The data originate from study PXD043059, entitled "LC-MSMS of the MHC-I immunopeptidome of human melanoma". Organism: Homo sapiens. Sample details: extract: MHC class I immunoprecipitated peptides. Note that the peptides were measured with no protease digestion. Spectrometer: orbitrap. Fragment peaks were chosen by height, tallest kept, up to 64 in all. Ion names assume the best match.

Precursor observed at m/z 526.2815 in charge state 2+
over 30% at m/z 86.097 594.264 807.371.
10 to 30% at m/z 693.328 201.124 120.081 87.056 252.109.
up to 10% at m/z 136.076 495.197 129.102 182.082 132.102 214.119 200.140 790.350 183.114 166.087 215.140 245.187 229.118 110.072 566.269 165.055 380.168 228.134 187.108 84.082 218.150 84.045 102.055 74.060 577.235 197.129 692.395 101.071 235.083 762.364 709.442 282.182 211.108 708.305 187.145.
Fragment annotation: y1 +L 132.102; y2 +I 245.187; b2 +NH 252.109; b3 +Q 380.168; b4 +D 495.197; b5 +V 594.264; b6 +V 693.328; b7 +N 807.371; b2-NH3 235.083; b5-NH3 577.235; b7-NH3 790.350; a1 87.056; a5 566.269; int NI-CO 200.140; int VN 214.119; int NI 228.134; imm. Q-NH3 84.045; imm. L/I 86.097; imm. Q 101.071; imm. H 110.072
Call: NHQDVVNIL
Estimated confidence: 99%
Runners-up: none
Monoisotopic mass: 1050.5458 Da | Mass error: +2.5 ppm | Share of listed intensity explained: 72% | Cleavages seen: 7 of 8 | Order not fixed by the main ion series: N1-H2